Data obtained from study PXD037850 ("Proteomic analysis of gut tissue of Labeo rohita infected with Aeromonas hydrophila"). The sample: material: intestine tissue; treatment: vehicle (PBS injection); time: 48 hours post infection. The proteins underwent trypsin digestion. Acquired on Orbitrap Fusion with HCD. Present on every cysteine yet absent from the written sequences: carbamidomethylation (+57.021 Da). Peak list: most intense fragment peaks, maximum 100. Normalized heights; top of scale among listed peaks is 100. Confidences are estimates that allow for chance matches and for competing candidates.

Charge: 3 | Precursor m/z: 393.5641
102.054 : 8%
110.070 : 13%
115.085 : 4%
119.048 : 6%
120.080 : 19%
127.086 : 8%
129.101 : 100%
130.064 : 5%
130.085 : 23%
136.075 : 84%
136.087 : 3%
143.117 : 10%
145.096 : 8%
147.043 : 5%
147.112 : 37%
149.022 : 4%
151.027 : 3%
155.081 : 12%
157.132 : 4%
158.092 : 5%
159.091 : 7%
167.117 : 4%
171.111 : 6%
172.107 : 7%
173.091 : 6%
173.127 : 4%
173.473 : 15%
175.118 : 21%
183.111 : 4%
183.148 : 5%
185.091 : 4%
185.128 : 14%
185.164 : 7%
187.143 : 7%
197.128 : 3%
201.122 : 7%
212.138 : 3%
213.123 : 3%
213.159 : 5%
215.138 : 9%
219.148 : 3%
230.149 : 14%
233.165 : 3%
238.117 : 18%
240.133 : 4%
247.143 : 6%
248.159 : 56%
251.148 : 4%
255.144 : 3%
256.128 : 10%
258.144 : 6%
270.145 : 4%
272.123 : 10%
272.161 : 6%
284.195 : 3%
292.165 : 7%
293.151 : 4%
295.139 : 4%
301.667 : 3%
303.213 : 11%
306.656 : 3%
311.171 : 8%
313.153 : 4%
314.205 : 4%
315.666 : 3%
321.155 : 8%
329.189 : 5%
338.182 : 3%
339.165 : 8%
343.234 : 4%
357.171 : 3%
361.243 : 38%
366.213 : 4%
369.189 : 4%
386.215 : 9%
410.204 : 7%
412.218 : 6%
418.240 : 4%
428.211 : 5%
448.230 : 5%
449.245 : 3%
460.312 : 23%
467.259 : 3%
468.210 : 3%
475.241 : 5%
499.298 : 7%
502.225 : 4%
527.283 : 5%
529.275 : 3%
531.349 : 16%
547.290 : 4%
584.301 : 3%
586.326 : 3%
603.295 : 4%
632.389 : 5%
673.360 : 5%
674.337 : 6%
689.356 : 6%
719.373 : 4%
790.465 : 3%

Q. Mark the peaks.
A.
y1 +K 147.112
y2 +T 248.159
y3 +L 361.243
y4 +V 460.312
y5 +A 531.349
y6 +T 632.389
y8 +GT 790.465
b2 +YK 292.165
b5 +PGT 547.290
b7 +TA 719.373
y1-H2O 129.101
y1-NH3 130.085
y2-H2O 230.149
y3-H2O 343.234
b5-H2O 529.275
b6-H2O++ 315.666
internal-PGT-H2O 238.117
internal-PGT 256.128
internal-TAV 272.161
internal-AVL 284.195
internal-VLT 314.205
internal-PGTTA 428.211
internal-PGTTAV 527.283
imm. Y 136.075

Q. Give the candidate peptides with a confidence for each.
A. YKPGTTAVLTK (prob. 0.99)
Probable co-eluting peptide: ISSIPGGR [z=2] - y1 175.118, b2 201.122, y4 386.215, y5 499.298, y6 586.326, y7 673.360